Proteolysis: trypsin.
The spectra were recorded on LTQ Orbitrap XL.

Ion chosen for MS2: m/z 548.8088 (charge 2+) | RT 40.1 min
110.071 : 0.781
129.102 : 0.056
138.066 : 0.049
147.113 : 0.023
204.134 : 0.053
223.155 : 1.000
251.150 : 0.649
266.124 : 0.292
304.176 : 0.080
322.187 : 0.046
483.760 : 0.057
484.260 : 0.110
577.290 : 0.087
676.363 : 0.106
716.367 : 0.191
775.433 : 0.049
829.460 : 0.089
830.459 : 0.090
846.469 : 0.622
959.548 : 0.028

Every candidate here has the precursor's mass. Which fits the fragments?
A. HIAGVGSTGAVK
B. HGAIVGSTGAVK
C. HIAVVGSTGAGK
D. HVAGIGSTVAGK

(C)
The counts of b and y ions that match are 6 for A, 3 for B, 9 for C and 3 for D.

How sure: confident
Assigned peaks: [(110.071, "immonium H"), (129.102, "y1-H2O"), (147.113, "y1"), (204.134, "y2"), (223.155, "a2"), (251.150, "b2"), (304.176, "b3-H2O"), (322.187, "b3"), (577.290, "y7"), (676.363, "y8"), (775.433, "y9"), (846.469, "y10"), (959.548, "y11")]